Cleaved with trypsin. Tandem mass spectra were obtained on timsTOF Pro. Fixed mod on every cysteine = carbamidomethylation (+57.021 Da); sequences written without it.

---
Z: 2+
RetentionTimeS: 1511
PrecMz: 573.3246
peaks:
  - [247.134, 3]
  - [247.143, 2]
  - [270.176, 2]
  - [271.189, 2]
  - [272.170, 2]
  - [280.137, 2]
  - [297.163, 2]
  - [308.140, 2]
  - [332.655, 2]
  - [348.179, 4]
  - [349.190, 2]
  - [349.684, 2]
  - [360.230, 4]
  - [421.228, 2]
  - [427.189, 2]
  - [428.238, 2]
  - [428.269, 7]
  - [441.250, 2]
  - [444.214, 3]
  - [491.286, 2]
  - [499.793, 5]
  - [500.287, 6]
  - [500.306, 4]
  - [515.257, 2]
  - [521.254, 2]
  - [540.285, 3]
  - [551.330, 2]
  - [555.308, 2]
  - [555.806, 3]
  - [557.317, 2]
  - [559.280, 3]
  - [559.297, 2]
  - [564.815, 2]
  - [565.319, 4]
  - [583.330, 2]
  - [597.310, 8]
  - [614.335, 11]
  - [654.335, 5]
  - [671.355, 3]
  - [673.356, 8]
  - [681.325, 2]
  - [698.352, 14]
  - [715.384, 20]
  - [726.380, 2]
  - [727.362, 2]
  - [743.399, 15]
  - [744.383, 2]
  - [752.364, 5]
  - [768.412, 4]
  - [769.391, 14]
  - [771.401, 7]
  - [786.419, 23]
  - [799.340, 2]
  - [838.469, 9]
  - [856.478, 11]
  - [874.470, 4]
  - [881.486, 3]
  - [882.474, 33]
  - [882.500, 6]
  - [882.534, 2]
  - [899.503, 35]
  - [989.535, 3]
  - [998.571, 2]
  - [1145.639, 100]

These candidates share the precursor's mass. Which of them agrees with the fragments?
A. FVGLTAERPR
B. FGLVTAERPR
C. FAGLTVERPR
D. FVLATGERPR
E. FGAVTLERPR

Choose D, FVLATGERPR. Matching b and y ions: 8 for A, 6 for B, 6 for C, 12 for D and 6 for E.

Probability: 99%
Annotation:
- b2, 247.143
- y2, 272.170
- y6-H2O++, 349.190
- y6-NH3++, 349.684
- b3, 360.230
- y3, 428.269
- y8-H2O++, 441.250
- y9++, 499.793
- y4-NH3, 540.285
- y4, 557.317
- p-NH3++, 564.815
- y5-NH3, 597.310
- y5, 614.335
- y6-NH3, 698.352
- y6, 715.384
- y7-H2O, 768.412
- y7-NH3, 769.391
- y7, 786.419
- b8, 874.470
- y8-H2O, 881.486
- y8-NH3, 882.474
- y8, 899.503
- y9, 998.571
- p, 1145.639